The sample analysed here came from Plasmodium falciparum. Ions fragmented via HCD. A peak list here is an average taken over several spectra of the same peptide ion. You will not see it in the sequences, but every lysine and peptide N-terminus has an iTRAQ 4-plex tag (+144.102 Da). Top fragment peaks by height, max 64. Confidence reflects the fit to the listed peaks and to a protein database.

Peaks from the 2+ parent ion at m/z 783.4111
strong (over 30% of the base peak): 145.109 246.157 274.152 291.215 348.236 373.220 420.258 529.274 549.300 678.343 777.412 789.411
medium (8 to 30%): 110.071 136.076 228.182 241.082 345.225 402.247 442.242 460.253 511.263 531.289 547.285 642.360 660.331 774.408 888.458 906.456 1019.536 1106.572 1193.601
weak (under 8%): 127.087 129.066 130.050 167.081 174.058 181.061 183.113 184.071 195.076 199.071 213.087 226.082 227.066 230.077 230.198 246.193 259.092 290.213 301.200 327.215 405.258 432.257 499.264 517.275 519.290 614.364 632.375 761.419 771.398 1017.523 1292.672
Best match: EVSSLEVEEEK
Estimated confidence: high, 99%
Modifications: only the fixed ones | Molecular formula: C61[13C]6H112N14[15N]2O26 | Order not shown by the fragments: none
Fragment ions: 145.109 -> tag ion, 241.082 -> int. EE-H2O, 246.157 -> a1+, 259.092 -> int. EE, 274.152 -> b1+, 291.215 -> y1+, 345.225 -> a2+, 373.220 -> b2+, 402.247 -> y2-H2O+, 420.258 -> y2+, 432.257 -> a3+, 442.242 -> b3-H2O+, 460.253 -> b3+, 519.290 -> a4+, 529.274 -> b4-H2O+, 531.289 -> y3-H2O+, 547.285 -> b4+, 549.300 -> y3+, 642.360 -> b5-H2O+, 660.331 -> y4-H2O+, 678.343 -> y4+, 761.419 -> a6+, 771.398 -> b6-H2O+, 774.408 -> precursor-H2O++, 777.412 -> y5+, 789.411 -> b6+, 906.456 -> y6+, 1017.523 -> b8+, 1019.536 -> y7+, 1106.572 -> y8+, 1193.601 -> y9+, 1292.672 -> y10+